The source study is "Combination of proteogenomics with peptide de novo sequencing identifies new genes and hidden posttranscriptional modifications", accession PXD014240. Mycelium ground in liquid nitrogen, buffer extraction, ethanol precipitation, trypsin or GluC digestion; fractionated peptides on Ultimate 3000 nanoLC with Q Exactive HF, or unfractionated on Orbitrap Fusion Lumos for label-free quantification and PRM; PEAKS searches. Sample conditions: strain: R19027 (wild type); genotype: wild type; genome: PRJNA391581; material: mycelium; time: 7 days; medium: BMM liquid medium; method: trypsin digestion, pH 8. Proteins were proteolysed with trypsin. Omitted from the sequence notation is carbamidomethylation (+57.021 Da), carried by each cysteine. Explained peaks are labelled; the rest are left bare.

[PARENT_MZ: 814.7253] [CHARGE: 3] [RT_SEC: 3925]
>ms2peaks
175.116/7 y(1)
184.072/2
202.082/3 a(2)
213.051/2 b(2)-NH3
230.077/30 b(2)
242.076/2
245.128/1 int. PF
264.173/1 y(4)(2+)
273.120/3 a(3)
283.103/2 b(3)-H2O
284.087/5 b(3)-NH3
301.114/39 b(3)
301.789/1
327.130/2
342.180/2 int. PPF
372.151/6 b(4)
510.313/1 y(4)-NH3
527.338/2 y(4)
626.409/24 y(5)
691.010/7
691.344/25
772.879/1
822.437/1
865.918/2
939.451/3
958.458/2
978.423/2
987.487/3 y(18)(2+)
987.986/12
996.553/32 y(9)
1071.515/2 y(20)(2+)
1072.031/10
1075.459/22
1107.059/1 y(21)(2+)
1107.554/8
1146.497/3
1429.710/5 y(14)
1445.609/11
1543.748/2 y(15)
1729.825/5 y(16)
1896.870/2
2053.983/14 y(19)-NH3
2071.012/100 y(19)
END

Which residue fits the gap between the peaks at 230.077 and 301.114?
The gap equals 71.037 and corresponds to alanine (A), which has a residue mass of 71.037.

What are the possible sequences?
NDAAPPFWNGFGGDAPSDVPVRR [0.99]

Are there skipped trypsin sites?
1 in total, after R22.

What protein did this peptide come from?
cAMP-dependent protein kinase regulatory subunit (SMACR_03233, A0A8S9A2G6), residues 51 to 73.

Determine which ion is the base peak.
For m/z 2071.012, the assignment is y(19): the last 19 residues (PPFWNGFGGDAPSDVPVRR), charge 1+.

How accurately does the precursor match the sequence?
Computed m/z 814.7244, giving +1.2 ppm error.